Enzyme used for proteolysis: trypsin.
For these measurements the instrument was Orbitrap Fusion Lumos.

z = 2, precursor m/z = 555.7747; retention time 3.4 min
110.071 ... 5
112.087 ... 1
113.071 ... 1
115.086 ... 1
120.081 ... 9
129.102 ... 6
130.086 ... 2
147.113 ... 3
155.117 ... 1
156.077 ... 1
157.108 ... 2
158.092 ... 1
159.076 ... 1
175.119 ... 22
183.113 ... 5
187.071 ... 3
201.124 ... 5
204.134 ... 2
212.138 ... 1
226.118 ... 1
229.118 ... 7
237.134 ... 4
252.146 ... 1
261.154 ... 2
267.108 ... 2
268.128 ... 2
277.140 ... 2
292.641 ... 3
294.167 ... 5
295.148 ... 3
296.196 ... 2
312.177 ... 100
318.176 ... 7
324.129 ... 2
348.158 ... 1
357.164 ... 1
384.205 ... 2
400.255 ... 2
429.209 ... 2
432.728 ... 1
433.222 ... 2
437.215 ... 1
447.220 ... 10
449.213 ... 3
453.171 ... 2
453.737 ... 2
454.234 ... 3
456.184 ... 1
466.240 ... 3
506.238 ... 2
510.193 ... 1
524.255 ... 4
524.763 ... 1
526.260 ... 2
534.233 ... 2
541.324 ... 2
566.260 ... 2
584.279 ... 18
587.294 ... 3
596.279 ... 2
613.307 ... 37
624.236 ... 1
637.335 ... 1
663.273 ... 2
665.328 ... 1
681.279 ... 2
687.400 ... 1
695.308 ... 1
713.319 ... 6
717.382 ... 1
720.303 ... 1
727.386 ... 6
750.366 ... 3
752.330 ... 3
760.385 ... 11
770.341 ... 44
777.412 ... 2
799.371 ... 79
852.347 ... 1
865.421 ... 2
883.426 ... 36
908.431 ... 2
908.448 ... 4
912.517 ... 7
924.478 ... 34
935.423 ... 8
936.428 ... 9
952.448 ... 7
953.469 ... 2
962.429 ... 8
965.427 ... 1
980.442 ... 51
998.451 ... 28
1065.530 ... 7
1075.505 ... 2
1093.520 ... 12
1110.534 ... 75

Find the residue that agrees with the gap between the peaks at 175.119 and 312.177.
The distance between the peaks is 137.058, which fits the residue mass of histidine (H), 137.059.

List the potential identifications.
ADFPRPDHR 0.95

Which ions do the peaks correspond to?
175.119  y1
312.177  y2
524.255  y4
777.412  y6
924.478  y7
187.071  b2
587.294  b5
799.371  b7
936.428  b8
157.108  y1-H2O
158.092  y1-NH3
294.167  y2-H2O
295.148  y2-NH3
760.385  y6-NH3
453.737  y7-H2O^2+
454.234  y7-NH3^2+
159.076  a2
908.431  a8
1110.534  precursor
466.240  int. PRPD
110.071  imm(H)
112.087  imm(R-NH3)
120.081  imm(F)